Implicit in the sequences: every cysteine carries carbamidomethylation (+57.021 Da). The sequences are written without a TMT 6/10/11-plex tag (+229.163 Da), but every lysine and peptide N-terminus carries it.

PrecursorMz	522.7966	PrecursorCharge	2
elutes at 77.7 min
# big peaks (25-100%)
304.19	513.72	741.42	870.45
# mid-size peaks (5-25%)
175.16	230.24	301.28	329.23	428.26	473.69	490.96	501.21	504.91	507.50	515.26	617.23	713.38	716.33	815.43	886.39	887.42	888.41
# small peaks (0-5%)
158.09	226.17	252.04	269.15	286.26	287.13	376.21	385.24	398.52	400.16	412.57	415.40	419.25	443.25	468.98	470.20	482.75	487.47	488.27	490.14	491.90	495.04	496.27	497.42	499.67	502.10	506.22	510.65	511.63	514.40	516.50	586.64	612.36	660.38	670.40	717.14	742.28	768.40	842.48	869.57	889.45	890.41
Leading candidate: VVSPEER
Chance of being right: 0.98
Molecular formula: C42[13C]4H78N11[15N]O15
Calculated mass: 1043.5814 Da
Precursor error: -2.6 ppm
Share of listed intensity explained: 68%
Source protein: Aquaporin-8 (Aqp8, P56405)
Protein's organism: Rattus norvegicus
Neutral mass: 1043.579 Da
Order not shown by the fragments: P4-E5
Fragment assignments: y1 at 175.16 | y2 at 304.19 | y5 at 617.23 | y6 at 716.33 | b1 at 329.23 | b2 at 428.26 | b3 at 515.26 | b5 at 741.42 | b6 at 870.45 | y2-NH3 at 287.13 | b3-H2O at 497.42 | a1 at 301.28 | a3 at 487.47 | a5 at 713.38 | a6 at 842.48 | precursor-H2O²⁺ at 513.72 | y6 13C at 717.14 | b5 13C at 742.28

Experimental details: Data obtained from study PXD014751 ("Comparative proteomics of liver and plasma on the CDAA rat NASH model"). Biological source: Rattus norvegicus. Liver homogenised, or plasma depleted of six abundant proteins; SDS denaturation, TCEP/iodoacetamide, acetone precipitation, trypsin/LysC digest, TMT labelling, high-pH reversed-phase fractionation into 8 fractions; nanoLC C18 75 cm, Orbitrap Fusion Lumos SPS-MS3. Conditions of this sample: strain: Han Wistar (RjHan:WI); time: 12 weeks on diet; diet: CDAA and CSAA animals mixed in one TMT plex. Enzyme used for proteolysis: trypsin. Note that the data were acquired on Orbitrap Fusion Lumos with CID fragmentation. MS2 resolution: low (0.5 m/z tolerance).